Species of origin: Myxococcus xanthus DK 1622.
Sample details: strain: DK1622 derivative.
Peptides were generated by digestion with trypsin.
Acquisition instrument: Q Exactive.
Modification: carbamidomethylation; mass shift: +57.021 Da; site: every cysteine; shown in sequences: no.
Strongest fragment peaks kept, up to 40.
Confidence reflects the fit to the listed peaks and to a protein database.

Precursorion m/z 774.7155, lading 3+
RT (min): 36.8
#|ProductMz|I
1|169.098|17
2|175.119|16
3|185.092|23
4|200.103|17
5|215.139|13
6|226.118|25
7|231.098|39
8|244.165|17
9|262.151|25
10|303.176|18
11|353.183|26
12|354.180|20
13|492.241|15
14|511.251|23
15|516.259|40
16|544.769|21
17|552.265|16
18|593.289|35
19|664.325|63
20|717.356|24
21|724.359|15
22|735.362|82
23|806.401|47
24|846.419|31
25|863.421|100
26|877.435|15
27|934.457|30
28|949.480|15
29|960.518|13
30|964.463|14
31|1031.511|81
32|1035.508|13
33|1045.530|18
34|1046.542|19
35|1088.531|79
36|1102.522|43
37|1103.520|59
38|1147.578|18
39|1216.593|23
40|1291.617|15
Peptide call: ASPSPAPVEGAAAQGPAGAAATTESR
Probability: 0.99
Modified residues: none
Formula: C96H156N30O37
Intensity explained: 73%
Backbone bonds with an ion: 15 of 25
Source protein: histidine kinase (cheA4, Q1D8X0)
Protein's organism: Myxococcus xanthus
Order not fixed by the main ion series: A1-A6, P7-A11, T23-E24
Ions assigned:
| m/z | ion |
|---|---|
| 169.098 | int PA |
| 175.119 | y1 |
| 185.092 | int SP |
| 200.103 | int AQ |
| 226.118 | int GPA |
| 231.098 | int TE |
| 262.151 | y2 |
| 353.183 | int PSPA |
| 492.241 | y4 |
| 511.251 | b6 |
| 516.259 | y11^2+ |
| 544.769 | y12^2+ |
| 593.289 | y5 |
| 664.325 | y6 |
| 717.356 | y7-H2O |
| 735.362 | y7 |
| 806.401 | y8 |
| 863.421 | y9 |
| 934.457 | y10 |
| 964.463 | b11 |
| 1031.511 | y11 |
| 1035.508 | b12 |
| 1088.531 | y12 |
| 1216.593 | y13 |
| 1291.617 | b15 |